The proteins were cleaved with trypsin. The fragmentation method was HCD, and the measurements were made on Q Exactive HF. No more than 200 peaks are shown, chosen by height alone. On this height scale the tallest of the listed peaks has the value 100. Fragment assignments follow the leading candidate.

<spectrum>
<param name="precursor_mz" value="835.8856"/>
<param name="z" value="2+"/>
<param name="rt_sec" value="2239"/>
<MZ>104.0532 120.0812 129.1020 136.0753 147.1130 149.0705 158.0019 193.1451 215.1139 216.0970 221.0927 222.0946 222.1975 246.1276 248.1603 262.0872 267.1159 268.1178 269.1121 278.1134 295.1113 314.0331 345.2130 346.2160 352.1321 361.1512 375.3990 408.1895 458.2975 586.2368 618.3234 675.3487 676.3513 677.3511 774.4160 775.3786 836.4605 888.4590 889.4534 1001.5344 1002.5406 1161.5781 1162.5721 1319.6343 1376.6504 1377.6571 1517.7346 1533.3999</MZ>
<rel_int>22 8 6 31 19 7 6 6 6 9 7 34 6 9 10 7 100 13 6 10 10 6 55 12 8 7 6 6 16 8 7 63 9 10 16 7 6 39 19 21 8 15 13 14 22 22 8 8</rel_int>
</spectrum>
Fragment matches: y1 = 147.1130, y2 = 248.1603, y3 = 345.2130, y4 = 458.2975, y5 = 618.3234, y6 = 675.3487, y7 = 774.4160, y8 = 888.4590, y9 = 1001.5344, y10 = 1161.5781, y12 = 1319.6343, y13 = 1376.6504, b2 = 295.1113, b3 = 352.1321, y1-H2O = 129.1020, a2 = 267.1159, int(GGT) = 216.0970, int(YG) = 221.0927, int(TC[Carbamidomethyl]) = 262.0872, int(YGG) = 278.1134, M immonium = 104.0532, Y immonium = 136.0753, a2 iso1 = 268.1178, y3 iso1 = 346.2160, y6 iso1 = 676.3513, y9 iso1 = 1002.5406, y10 iso1 = 1162.5721, y13 iso1 = 1377.6571
Match: MYGGTC[Carbamidomethyl]INVGC[Carbamidomethyl]LPTK
Match confidence: 99%
Theoretical neutral mass: 1669.7626 Da | Bonds covered: 12 of 14 | Order not fixed by the main ion series: M1-Y2, G4-T5